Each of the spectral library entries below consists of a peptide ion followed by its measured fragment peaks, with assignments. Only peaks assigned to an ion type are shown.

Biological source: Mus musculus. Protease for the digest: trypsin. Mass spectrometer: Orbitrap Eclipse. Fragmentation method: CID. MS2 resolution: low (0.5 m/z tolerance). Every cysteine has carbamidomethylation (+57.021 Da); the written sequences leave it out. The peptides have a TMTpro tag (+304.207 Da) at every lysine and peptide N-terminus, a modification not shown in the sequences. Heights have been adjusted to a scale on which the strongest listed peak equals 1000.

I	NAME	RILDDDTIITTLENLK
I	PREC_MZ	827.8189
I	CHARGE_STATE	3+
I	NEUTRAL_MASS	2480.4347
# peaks
- 451.35 = 400 y(1)
- 452.52 = 55 y(1) iso1
- 459.36 = 79 b(5)^2+
- 516.92 = 141 b(6)^2+
- 624.19 = 172 b(8)^2+
- 661.51 = 50 y(3)-17
- 678.47 = 365 y(3)
- 679.49 = 110 y(3) iso1
- 680.64 = 493 b(9)^2+
- 722.23 = 170 b(10)-18^2+ or b(10)-17^2+
- 731.42 = 244 b(10)^2+
- 772.72 = 656 b(11)-18^2+
- 781.78 = 282 b(11)^2+
- 789.54 = 66 y(4)-18
- 790.50 = 87 y(4)-17
- 791.40 = 43 y(4)-17 iso1
- 807.50 = 475 y(4)
- 808.44 = 155 y(4) iso1
- 838.18 = 47 b(12)^2+
- 902.82 = 891 b(13)^2+
- 917.49 = 36 b(5)
- 920.54 = 152 y(5)
- 921.62 = 79 y(5) iso1
- 959.92 = 686 b(14)^2+
- 1016.45 = 1000 b(15)^2+
- 1021.62 = 109 y(6)
- 1022.66 = 64 y(6) iso1
- 1122.69 = 98 y(7)
- 1123.72 = 63 y(7) iso1
- 1359.83 = 73 b(9)
- 1360.75 = 41 b(9) iso1
Confidence: 99%

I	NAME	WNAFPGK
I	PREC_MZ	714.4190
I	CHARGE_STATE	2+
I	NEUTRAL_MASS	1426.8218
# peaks
- 463.27 = 38 a(1)
- 491.39 = 108 b(1)
- 508.44 = 73 y(2)
- 605.45 = 1000 y(3) or b(2)
- 648.48 = 55 a(3)
- 676.36 = 235 b(3)
- 705.51 = 187 prec-18^2+
- 752.48 = 239 y(4)
- 795.55 = 109 a(4)
- 823.45 = 852 y(5) or b(4)
- 937.55 = 194 y(6)
- 977.48 = 117 b(6)
Confidence: 98%

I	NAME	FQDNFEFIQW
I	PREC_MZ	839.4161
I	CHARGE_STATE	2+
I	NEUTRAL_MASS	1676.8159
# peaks
- 315.25 = 138 y(2)-18
- 333.17 = 219 y(2)
- 446.35 = 76 y(3)
- 452.33 = 55 b(1)
- 593.33 = 52 y(4)
- 809.40 = 119 b(4)
- 830.30 = 114 prec-18^2+
- 869.32 = 52 y(6)
- 956.50 = 103 b(5)
- 1085.44 = 482 b(6)
- 1232.56 = 518 b(7)
- 1345.73 = 1000 b(8)
- 1346.59 = 73 b(8) iso1
Confidence: 99%

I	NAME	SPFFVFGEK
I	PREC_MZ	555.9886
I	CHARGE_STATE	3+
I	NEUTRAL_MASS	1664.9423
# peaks
- 441.95 = 774 b(5)^2+
- 451.51 = 673 y(1)
- 515.41 = 1000 b(6)^2+
- 544.00 = 704 b(7)^2+
- 580.49 = 357 y(2)
- 608.59 = 362 b(8)^2+ or a(3)
- 636.33 = 62 b(3)
- 637.50 = 711 y(3)
- 783.48 = 193 b(4)
- 882.68 = 495 b(5)
Confidence: 99%

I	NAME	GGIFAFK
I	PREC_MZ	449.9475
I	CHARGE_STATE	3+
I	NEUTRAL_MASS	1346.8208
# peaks
- 299.79 = 405 y(2)^2+
- 335.25 = 74 y(3)^2+
- 340.34 = 268 b(4)^2+
- 375.88 = 1000 b(5)^2+
- 433.30 = 21 y(1)-18
- 532.42 = 76 b(3)
- 598.58 = 712 y(2)
- 669.33 = 21 y(3)
- 679.45 = 233 b(4)
- 680.41 = 52 b(4) iso1
- 750.49 = 374 b(5)
- 751.54 = 91 b(5) iso1
Confidence: 95%

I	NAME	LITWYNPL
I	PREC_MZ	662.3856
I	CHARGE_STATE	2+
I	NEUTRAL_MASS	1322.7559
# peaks
- 229.04 = 262 y(2)
- 343.27 = 36 y(3)
- 506.38 = 59 y(4)
- 531.39 = 43 b(2)
- 632.67 = 84 b(3)
- 653.51 = 133 prec-18^2+
- 793.43 = 68 y(6)
- 818.49 = 159 b(4)
- 888.46 = 39 y(7)-18
- 981.69 = 170 b(5)
- 1078.72 = 29 b(6)-17
- 1095.61 = 1000 b(6)
- 1096.53 = 35 b(6) iso1
Confidence: 98%